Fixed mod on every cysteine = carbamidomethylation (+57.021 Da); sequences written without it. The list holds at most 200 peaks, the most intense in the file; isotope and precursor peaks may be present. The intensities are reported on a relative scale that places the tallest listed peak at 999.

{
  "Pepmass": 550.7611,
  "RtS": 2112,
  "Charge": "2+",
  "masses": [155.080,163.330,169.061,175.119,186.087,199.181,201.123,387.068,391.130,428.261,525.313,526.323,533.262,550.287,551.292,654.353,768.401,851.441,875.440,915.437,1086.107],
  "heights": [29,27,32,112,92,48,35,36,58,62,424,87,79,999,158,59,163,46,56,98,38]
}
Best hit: GQM[Oxidation]NEPPGVR (confidence 0.99)
Calculated mass: 1099.5080 Da
Precursor error: -0.4 ppm
Intensity explained: 43%
Bond coverage: 6 of 9
Source protein: ATP synthase subunit beta (atpD, O67828)
Taxon: Aquifex aeolicus
Peptide ends: one end was not made by the enzyme
Peak assignments: 155.080: internal-PG, 169.061: b2-NH3, 175.119: y1, 186.087: b2, 391.130: internal-M[Oxidation]NE, 428.261: y4, 525.313: y5, 654.353: y6, 768.401: y7, 851.441: y8-CH4SO, 915.437: y8

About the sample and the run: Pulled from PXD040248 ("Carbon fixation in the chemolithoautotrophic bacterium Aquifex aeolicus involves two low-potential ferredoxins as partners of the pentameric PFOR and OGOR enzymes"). Taxon: Aquifex aeolicus. Sample conditions: strain: VF5; material: cells; medium: SME mineral medium with thiosulfate under H2/CO2; time: late exponential phase; extract: total protein extract (5% SDS), S-Trap digestion. The digestion used trypsin. Measured on Q Exactive (HCD).